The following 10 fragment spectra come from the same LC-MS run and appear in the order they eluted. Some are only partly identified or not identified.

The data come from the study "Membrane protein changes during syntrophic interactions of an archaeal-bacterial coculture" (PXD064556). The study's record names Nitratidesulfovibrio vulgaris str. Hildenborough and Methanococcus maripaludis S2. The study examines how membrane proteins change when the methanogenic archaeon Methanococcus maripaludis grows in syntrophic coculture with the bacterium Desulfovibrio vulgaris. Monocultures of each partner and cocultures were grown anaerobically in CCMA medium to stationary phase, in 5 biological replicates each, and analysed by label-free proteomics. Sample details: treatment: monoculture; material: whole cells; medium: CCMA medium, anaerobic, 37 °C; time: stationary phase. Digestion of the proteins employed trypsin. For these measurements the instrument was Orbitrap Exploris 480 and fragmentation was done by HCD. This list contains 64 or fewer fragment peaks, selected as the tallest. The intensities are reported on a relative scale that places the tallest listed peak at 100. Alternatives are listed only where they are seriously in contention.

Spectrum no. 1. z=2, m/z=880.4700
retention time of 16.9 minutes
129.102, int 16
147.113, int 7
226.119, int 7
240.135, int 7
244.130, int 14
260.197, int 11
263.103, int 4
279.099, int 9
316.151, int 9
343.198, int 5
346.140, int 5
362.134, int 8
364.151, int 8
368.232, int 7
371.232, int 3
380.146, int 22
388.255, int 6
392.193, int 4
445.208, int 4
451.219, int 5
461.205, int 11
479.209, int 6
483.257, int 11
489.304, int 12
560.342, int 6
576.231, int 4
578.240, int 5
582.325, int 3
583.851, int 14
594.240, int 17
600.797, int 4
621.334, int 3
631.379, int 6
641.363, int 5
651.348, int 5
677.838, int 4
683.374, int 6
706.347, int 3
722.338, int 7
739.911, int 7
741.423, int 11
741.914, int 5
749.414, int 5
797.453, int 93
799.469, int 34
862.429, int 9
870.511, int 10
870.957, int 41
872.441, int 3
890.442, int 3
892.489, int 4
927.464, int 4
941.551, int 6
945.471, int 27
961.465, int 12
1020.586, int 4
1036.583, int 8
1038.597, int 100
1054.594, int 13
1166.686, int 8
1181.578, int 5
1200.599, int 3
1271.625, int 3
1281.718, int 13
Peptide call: unknown
Precursor neutral mass: 1758.925 Da

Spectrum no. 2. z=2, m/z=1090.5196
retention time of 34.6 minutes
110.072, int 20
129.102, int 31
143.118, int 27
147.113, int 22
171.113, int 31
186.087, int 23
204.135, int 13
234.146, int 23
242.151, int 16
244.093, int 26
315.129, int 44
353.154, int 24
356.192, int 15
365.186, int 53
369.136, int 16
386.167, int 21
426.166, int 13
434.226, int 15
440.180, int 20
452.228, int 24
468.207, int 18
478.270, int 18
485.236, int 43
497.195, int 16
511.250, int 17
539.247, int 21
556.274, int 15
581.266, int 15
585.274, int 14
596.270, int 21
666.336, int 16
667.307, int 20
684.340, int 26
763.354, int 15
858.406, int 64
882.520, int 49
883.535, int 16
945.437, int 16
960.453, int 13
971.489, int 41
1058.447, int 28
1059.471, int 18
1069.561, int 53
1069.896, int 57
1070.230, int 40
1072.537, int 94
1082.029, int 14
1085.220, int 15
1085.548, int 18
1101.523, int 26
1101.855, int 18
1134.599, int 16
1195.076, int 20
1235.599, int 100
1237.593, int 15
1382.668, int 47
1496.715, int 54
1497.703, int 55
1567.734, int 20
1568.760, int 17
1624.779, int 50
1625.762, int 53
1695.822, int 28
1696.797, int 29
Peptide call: AVANEAGANFYTIN(-17.03)GPEIMSK - very low, 35% / AVANEAGANFYTIN(-17.03)GPELMSK - very low, 35% / another sequence or form - very low, 30%
Precursor neutral mass: 2179.025 Da
Peak assignments under the best match:
ion	m/z
y1-18	129.102
a2	143.118
y1	147.113
b2	171.113
internal-AN	186.087
y2	234.146
b3	242.151
internal-NE	244.093
internal-ANE	315.129
b4	356.192
y3	365.186
internal-ANEA	386.167
b5-17	468.207
y4	478.270
b5	485.236
b6-17	539.247
b6	556.274
b7-17	596.270
b8-17	667.307
b8	684.340
y8	858.406
b10	945.437
y9	971.489
y10	1072.537
y11	1235.599
y12	1382.668
y13	1496.715
y14	1567.734
y15	1624.779
y16	1695.822

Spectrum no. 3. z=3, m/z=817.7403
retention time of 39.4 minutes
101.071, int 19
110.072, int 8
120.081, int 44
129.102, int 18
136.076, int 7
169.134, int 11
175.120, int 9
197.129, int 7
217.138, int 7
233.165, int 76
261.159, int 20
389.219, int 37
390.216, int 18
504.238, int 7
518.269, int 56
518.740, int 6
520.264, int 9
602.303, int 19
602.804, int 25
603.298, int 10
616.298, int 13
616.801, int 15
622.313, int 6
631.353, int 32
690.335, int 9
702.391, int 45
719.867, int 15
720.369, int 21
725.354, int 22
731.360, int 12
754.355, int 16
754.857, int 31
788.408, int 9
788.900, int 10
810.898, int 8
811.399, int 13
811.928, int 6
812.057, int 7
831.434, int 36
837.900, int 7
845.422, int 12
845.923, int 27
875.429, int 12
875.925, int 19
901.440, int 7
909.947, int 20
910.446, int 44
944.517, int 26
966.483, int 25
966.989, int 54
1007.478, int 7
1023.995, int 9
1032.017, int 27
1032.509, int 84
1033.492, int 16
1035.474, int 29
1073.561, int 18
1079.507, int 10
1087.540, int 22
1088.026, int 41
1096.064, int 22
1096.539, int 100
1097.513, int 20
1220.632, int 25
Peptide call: none found
Precursor neutral mass: 2450.199 Da

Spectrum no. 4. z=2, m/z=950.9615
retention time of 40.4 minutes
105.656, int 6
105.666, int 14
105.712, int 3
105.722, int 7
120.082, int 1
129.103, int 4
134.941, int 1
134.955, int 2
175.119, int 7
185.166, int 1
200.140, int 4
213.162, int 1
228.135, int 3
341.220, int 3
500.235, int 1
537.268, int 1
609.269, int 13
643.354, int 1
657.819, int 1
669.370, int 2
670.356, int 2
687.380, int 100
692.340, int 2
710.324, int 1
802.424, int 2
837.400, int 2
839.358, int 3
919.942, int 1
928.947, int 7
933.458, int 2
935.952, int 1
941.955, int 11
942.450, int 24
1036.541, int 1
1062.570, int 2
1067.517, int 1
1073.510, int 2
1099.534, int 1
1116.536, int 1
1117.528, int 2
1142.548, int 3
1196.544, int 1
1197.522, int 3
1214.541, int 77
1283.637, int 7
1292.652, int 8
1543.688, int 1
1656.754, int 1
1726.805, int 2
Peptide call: NILMDTELFDPATSGVR, carrying a sodium ion in place of a proton (+21.982 Da) at an undetermined site - very low, 20% / NLLMDTELFDPATSGVR plus a sodium ion in place of a proton (+21.982 Da), site not determined - very low, 20% / another sequence or form - low, 60%
Precursor neutral mass: 1899.908 Da
Peak assignments under the best match:
ion	m/z
imm(F)	120.082
y1	175.119
a2	200.140
b2	228.135
b3	341.220
b5	609.269
y7-18	669.370
y7-17	670.356
y7	687.380
b6	710.324
y15^2	837.400
b7	839.358
precursor-18^2	941.955
precursor-17^2	942.450
y10	1062.570
b10-17	1197.522
b10	1214.541
y12	1292.652
y14-17	1543.688
y15-17	1656.754
b16	1726.805

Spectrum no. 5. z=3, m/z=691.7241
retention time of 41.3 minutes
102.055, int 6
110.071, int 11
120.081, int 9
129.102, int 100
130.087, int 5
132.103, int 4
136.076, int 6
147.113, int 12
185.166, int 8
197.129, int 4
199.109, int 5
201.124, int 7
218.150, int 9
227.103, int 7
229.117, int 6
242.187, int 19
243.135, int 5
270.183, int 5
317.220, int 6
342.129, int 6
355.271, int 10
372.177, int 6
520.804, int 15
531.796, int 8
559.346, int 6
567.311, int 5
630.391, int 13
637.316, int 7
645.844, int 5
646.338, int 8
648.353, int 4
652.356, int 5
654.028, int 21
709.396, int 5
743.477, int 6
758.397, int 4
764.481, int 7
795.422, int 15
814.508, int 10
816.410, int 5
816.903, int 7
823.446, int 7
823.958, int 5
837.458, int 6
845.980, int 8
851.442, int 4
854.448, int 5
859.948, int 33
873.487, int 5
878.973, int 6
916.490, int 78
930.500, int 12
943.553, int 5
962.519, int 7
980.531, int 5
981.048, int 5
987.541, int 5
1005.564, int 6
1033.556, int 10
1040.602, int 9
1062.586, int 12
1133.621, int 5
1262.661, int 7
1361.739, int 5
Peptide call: no confident match
Precursor neutral mass: 2072.150 Da

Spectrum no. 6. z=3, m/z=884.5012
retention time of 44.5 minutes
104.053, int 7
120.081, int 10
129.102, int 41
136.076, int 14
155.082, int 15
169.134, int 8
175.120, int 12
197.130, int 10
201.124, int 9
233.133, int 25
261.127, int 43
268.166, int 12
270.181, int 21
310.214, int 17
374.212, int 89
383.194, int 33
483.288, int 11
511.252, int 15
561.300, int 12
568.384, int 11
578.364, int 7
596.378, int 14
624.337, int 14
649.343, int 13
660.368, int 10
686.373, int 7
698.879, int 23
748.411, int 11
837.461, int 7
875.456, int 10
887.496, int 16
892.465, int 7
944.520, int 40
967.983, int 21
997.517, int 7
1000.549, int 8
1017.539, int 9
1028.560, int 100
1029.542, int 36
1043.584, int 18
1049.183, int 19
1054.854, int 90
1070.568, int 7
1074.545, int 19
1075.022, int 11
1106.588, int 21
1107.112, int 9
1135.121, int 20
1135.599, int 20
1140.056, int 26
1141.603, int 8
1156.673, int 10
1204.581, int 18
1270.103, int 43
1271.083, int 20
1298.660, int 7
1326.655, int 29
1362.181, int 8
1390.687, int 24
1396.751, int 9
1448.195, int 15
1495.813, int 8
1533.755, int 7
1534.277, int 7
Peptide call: GVLLGGVPGVEPAEVVIVGGGIVGTNAAK and a sodium ion in place of a proton (+21.982 Da), position not fixed by the fragments - low, 40% / another sequence or form - low, 60%
Precursor neutral mass: 2650.482 Da
Peak assignments:
ion	m/z
a2	129.102
y2-17	201.124
b3	270.181
internal-PGVE	383.194
y6	561.300
a7	568.384
b7-18	578.364
b7	596.378
y7	660.368
y18^2	837.461
y10	887.496
y11	944.520
y22^2	1028.560
y12	1043.584
y24^2	1106.588
y25^2	1135.121
y13	1156.673
b15	1396.751
b16	1495.813

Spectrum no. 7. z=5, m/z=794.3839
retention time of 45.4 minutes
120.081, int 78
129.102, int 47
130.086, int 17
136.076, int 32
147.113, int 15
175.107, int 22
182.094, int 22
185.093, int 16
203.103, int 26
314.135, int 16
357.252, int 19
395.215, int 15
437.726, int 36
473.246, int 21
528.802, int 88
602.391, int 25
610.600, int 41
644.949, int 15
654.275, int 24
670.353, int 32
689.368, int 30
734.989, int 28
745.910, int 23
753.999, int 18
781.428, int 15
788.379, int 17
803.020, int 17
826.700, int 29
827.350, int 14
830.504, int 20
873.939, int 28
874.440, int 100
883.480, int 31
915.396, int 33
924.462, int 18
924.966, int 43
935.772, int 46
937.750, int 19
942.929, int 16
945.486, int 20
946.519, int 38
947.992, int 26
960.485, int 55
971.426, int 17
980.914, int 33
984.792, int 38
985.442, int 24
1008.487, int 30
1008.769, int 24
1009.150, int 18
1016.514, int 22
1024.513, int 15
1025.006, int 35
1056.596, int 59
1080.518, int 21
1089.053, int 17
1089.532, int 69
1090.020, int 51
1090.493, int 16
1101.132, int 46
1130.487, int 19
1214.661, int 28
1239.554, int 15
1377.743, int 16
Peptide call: AGLKEGNFGAAFGNVDENMLEGFALYGTPEEVVEKVK and a calcium ion in place of two protons (+37.947 Da), position not fixed by the fragments - fairly high, 90%
Protein's organism: Methanococcus maripaludis; Precursor neutral mass: 3966.883 Da
Peak assignments:
ion	m/z
imm(F)	120.081
y1-18	129.102
y1-17	130.086
imm(Y)	136.076
y1	147.113
y3-17	357.252
b9^2	437.726
b10^2	473.246
y9^2	528.802
y5	602.391
b7	670.353
y12^2	689.368
y13^2	745.910
y14^2	781.428
y7	830.504
b9	874.440
y16^2	883.480
b18^2	915.396
y25^3	935.772
b10	945.486
y17^2	947.992
b19^2	980.914
y26^3	984.792
y27^3	1008.487
b11	1016.514
y9	1056.596
b22^2	1130.487
y11	1214.661
b24^2	1239.554
y12	1377.743

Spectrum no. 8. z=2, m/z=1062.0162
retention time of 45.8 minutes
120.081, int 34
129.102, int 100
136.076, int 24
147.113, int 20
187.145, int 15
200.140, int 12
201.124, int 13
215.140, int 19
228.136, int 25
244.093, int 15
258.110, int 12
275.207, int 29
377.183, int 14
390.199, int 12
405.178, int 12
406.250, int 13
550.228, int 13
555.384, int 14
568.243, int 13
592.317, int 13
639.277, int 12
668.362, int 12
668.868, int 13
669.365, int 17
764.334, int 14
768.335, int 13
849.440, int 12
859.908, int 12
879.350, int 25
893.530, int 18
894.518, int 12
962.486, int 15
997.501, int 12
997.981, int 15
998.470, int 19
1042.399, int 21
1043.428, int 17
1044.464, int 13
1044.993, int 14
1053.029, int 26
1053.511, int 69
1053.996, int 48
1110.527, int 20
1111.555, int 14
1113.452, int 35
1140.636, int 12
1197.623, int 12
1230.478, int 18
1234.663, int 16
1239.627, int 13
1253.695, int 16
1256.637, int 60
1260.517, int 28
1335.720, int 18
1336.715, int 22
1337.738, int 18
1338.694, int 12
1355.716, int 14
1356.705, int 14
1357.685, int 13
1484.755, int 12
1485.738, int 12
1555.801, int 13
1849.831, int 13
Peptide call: EAGFYAEVPEDLFNLMKK + a sodium ion in place of a proton (+21.982 Da) (site open) - fairly high, 90%
Protein's organism: Methanococcus maripaludis; Precursor neutral mass: 2122.018 Da
Peak assignments:
ion	m/z
imm(F)	120.081
y1-18	129.102
imm(Y)	136.076
y1	147.113
b3	258.110
y2	275.207
a4	377.183
b4	405.178
y3	406.250
b5-18	550.228
b5	568.243
b6	639.277
b7	768.335
y7	893.530
y17^2	997.501
precursor-17^2	1053.511
b11	1230.478
y10-17	1239.627
y10	1256.637
y11-17	1338.694
y11	1355.716
y12	1484.755
y13	1555.801

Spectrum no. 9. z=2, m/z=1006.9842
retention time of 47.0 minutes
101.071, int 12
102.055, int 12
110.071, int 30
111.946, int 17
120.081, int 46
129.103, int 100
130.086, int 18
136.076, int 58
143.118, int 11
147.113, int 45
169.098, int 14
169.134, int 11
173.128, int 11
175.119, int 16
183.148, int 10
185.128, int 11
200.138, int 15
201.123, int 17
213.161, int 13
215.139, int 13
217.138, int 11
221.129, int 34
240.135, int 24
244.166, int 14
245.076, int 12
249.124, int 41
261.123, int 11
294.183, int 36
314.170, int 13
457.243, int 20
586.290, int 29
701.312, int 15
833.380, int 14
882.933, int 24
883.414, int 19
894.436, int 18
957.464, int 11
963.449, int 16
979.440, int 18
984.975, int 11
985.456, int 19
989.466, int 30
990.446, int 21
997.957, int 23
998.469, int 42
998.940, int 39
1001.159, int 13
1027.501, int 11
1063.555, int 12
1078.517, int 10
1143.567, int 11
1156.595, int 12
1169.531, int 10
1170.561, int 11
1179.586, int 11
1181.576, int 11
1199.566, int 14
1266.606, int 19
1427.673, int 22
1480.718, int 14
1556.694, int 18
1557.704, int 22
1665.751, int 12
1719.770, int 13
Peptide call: no confident match
Precursor neutral mass: 2011.954 Da

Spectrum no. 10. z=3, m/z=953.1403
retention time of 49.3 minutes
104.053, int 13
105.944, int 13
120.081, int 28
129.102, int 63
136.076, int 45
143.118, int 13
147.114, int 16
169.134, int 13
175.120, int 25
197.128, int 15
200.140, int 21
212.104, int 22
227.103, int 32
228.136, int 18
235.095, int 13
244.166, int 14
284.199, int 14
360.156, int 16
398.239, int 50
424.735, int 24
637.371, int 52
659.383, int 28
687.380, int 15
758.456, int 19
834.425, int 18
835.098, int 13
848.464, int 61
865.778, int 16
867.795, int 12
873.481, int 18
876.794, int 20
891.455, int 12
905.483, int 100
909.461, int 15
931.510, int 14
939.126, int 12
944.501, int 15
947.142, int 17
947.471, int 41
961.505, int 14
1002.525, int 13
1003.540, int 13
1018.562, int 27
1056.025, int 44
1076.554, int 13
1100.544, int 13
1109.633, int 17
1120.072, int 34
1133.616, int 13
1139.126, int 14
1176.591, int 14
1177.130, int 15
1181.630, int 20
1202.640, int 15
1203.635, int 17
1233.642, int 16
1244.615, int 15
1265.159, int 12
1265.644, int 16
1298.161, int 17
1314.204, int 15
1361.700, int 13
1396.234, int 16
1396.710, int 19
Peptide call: MMENLKSEITVLSDELEDVGEGLKR with a sodium ion in place of a proton (+21.982 Da); the site is not settled - low, 40% / another sequence or form - low, 60%
Precursor neutral mass: 2856.399 Da
Peak assignments:
ion	m/z
imm(M)	104.053
y1	175.120
y3-17^2	200.140
a2	235.095
y6	659.383
y7	758.456
y23^3	865.778
y8	873.481
y16^2	891.455
y24^3	909.461
precursor-18^3	947.142
precursor-17^3	947.471
y9	1002.525
y19^2	1056.025
y20^2	1120.072
y22^2	1233.642
y23^2	1298.161